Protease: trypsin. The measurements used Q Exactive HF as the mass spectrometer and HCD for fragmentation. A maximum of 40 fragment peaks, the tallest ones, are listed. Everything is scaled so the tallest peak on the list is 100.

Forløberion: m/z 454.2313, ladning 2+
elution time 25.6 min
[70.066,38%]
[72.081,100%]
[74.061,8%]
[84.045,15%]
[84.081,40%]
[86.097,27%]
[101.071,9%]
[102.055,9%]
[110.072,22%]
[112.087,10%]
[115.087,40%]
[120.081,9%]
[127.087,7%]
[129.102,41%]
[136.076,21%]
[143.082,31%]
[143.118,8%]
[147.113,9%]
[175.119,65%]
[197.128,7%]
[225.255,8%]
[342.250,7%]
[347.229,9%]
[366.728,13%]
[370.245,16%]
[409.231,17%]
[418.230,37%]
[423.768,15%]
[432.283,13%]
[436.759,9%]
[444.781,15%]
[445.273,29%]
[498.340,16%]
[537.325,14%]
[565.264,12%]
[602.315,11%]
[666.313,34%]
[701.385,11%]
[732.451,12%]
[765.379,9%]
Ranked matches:
1. AAVTM[Oxidation]PSSK [0.99]
Mods: oxidation on M5
Molecular formula: C37H66N10O14S
Calculated monoisotopic mass: 906.4481 Da
Mass error: -0.0 ppm
Neutral mass: 906.448 Da
Residues whose order the peaks leave open: P6-S8
Labelled peaks: 72.081 = imm(V), 129.102 = y(1)-H2O, 115.087 = a(2), 84.081 = imm(K-NH3), 70.066 = imm(P), 418.230 = y(4), 666.313 = y(6), 143.082 = b(2), 565.264 = y(5), 701.385 = y(7)-CH4SO, 602.315 = y(6)-CH4SO, 147.113 = y(1), 765.379 = y(7), 74.061 = imm(T)